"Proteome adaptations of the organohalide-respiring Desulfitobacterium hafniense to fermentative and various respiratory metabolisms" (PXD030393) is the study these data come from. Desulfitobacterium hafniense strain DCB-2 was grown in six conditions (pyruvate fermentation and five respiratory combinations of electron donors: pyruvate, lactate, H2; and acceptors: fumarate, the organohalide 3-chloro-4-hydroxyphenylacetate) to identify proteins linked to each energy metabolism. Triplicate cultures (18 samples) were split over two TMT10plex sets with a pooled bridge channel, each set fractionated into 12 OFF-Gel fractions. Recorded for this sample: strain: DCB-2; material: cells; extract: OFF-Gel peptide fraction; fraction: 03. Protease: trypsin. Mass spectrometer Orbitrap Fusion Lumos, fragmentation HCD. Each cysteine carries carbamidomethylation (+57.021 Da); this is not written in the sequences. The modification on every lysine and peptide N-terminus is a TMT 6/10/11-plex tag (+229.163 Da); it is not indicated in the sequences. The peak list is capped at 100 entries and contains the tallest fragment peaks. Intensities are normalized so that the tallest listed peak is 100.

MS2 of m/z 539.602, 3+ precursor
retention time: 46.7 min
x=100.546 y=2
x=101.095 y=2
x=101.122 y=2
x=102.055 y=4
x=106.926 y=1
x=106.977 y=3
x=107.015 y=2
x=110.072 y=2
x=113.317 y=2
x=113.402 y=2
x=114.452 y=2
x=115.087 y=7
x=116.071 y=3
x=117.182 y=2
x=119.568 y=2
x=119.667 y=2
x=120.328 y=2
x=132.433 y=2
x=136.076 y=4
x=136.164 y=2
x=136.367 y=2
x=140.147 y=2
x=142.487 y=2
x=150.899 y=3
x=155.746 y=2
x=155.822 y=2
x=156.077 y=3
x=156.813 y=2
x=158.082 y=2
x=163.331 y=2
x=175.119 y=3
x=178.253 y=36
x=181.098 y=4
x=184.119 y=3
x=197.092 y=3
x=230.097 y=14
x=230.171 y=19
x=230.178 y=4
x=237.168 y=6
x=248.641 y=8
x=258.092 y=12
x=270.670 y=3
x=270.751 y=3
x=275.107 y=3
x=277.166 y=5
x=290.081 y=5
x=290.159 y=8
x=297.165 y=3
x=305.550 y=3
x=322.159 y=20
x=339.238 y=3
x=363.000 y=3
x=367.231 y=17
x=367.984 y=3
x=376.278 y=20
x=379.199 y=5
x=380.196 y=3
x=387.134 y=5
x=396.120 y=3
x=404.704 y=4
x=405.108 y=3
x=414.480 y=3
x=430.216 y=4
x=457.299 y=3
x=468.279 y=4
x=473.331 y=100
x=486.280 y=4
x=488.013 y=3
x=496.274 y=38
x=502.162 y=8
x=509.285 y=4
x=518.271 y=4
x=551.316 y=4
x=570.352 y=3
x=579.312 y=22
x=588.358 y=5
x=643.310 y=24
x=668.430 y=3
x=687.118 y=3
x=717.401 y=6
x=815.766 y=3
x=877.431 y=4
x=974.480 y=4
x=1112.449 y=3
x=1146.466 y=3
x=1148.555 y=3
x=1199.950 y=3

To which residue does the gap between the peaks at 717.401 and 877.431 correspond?
The residue matching the gap of 160.030 is cysteine (C) with carbamidomethylation, residue mass 160.031.

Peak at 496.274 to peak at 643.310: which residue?
The step is 147.036; methionine (M) with oxidation has residue mass 147.035 and matches it.

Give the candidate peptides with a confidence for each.
  HEM(+15.99)PCQ(+0.98)DPK (99%)

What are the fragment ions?
y(1)	376.278
y(2)	473.331
y(2)(2+)	237.168
y(3)	588.358
y(4)	717.401
y(5)	877.431
y(6)	974.480
b(1)	367.231
b(1)(2+)	184.119
b(2)	496.274
b(2)(2+)	248.641
b(3)	643.310
b(3)(2+)	322.159
y(3)-H2O	570.352
y(5)-H2O(2+)	430.216
b(3)-CH4SO	579.312
a(1)	339.238
a(2)	468.279
prec-CH4SO(3+)	518.271
int PC-CO	230.097
int PC	258.092
int CQ(+0.98)	290.081
int PCQ(+0.98)	387.134
int CQ(+0.98)D	405.108
int PCQ(+0.98)D	502.162
immonium E	102.055
immonium H	110.072
whole tag	230.171

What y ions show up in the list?
y1, y2, y3, y4, y5 and y6.

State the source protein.
Glutamate synthase (NADPH), homotetrameric (Dhaf_3501, B8FQ58), residues 8 to 16.

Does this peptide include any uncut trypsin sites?
None were missed.

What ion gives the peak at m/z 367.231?
Identity of m/z 367.231: b(1) - the first residue (H), charge 1+.